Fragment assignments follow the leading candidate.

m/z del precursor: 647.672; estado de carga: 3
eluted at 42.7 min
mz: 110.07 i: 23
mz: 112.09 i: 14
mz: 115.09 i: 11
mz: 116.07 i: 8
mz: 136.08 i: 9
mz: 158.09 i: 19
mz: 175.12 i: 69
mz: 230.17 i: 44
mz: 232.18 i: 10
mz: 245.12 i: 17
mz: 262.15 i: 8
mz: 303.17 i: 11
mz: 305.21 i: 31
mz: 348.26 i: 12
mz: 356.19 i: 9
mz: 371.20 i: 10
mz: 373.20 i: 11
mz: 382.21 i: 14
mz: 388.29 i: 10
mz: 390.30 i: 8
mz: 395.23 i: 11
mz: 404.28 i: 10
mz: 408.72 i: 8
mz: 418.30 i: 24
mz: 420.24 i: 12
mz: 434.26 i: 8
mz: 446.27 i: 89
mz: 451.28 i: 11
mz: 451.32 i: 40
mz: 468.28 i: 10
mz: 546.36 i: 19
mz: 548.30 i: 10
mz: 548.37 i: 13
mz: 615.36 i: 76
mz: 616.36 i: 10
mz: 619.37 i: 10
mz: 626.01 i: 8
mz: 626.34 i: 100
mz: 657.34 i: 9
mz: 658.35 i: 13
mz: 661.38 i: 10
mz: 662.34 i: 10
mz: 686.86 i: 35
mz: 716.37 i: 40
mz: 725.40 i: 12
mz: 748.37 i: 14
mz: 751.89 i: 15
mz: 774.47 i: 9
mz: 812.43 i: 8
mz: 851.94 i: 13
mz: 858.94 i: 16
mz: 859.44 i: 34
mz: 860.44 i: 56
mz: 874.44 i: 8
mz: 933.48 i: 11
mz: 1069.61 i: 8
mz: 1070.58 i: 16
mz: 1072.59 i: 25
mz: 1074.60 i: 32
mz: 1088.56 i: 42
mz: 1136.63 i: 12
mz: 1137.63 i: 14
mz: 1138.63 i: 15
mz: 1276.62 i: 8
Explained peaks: y1 +R 175.12 | y2 +S 262.15 | y4 +AL 446.27 | y6 +TD 662.34 | y10 1088.56 | y12²⁺ +AR 658.35 | b11²⁺ 748.37 | y1-NH3 158.09 | y2-NH3 245.12 | b6-NH3 933.48 | a2 451.28 | prec-CH4SO³⁺ 626.34 | immonium R-NH3 112.09 | cleaved tag 305.21
Candidate sequences:
#1 (+304.21)-SSM(+15.99)ARPESLTDALSR [0.90]
Chemical formula: C73[13C]7H138N22[15N]2O29S; Precursor neutral mass: 1939.994 Da

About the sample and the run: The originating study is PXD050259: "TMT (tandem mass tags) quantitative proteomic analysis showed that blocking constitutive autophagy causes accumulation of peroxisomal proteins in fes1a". Organism(s): Arabidopsis thaliana. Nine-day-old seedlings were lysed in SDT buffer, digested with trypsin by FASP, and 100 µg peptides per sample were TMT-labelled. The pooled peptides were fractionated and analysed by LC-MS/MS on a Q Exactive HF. Experimental condition: material: seedlings; medium: MS solid medium. The sample was digested using trypsin. The instrument in this experiment was Q Exactive HF; ions were fragmented by HCD.